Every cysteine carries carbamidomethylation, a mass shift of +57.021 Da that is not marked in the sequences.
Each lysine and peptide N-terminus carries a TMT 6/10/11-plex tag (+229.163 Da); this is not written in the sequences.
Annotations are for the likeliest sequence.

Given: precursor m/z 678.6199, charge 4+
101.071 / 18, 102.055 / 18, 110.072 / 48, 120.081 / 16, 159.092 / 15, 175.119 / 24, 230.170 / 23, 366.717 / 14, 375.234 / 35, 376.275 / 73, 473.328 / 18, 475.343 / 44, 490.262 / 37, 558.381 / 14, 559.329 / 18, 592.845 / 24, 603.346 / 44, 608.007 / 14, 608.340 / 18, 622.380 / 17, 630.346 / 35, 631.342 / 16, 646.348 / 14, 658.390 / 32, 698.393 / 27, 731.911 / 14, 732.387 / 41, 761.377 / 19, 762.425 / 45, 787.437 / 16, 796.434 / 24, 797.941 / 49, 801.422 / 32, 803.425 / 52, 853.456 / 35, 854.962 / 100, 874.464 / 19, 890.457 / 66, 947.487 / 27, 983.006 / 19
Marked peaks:
ion	m/z
y1	175.12
y3	375.23
y4	490.26
y5	603.35
y6	732.39
y7	803.43
y8	890.46
b3	559.33
b5	787.44
b8++	592.85
b10++	698.39
b11++	762.43
b12++	797.94
b13++	854.96
Q immonium	101.07
E immonium	102.06
intact tag	230.17
Peptide call: LESVEQIRPNQANLSAELDSIR
Probability correct: 99%
Elemental formula: C112[13C]4H196N33[15N]O40; Precursor error: +1.9 ppm; Intensity explained: 52%; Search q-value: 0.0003; Measured neutral mass: 2710.450 Da

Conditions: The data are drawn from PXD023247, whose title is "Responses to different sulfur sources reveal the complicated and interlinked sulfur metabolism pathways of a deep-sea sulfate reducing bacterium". Organism(s): Oceanidesulfovibrio marinus. Experimental condition: run type: fraction series; strain: CS1; material: cells. Proteins were digested with trypsin. The instrument was Q Exactive Plus, and the fragmentation method was HCD.